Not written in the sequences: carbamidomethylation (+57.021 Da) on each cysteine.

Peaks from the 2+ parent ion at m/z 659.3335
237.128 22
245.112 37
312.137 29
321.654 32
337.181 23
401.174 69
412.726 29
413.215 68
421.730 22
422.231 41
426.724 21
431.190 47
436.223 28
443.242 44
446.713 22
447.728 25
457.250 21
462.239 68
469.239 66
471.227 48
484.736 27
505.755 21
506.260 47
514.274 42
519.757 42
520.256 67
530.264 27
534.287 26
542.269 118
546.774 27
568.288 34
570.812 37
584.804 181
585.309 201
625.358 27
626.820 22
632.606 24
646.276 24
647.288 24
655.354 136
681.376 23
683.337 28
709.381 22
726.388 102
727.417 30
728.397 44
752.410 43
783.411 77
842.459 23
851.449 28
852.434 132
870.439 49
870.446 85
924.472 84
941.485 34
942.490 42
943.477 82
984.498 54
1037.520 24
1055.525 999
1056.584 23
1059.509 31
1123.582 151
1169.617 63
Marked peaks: 984.498 is y10 | 471.227 is b4 | 542.269 is b5 +A | 655.354 is b6 +I | 726.388 is b7 +A | 783.411 is b8 +G | 870.446 is b9 +S | 941.485 is b10 +A | 1055.525 is b11 +N | 584.804 is b12(2+) +I | 431.190 is y4-NH3 | 646.276 is y7-NH3 | 852.434 is b9-H2O | 426.724 is b9-H2O(2+) | 462.239 is b10-H2O(2+) | 1037.520 is b11-H2O | 519.757 is b11-NH3(2+) | 443.242 is a4 | 514.274 is a5 | 585.309 is b12(2+) 13C
Candidates, best first:
#1 YGLHAIAGSANIM | 0.99
Mass error: -1.7 ppm
Backbone bonds with an ion: 10 of 12
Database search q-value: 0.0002
Source protein: TonB-dependent receptor (CCNA_01859, A0A0H3C8C8)
Species: Caulobacter vibrioides
Measured neutral mass: 1316.652 Da
Residues the ladder does not order: Y1-L3

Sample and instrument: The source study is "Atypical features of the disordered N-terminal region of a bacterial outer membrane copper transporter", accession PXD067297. The sample was prepared from Caulobacter vibrioides NA1000. The proteins underwent trypsin digestion. Mass spectrometer used: timsTOF Pro.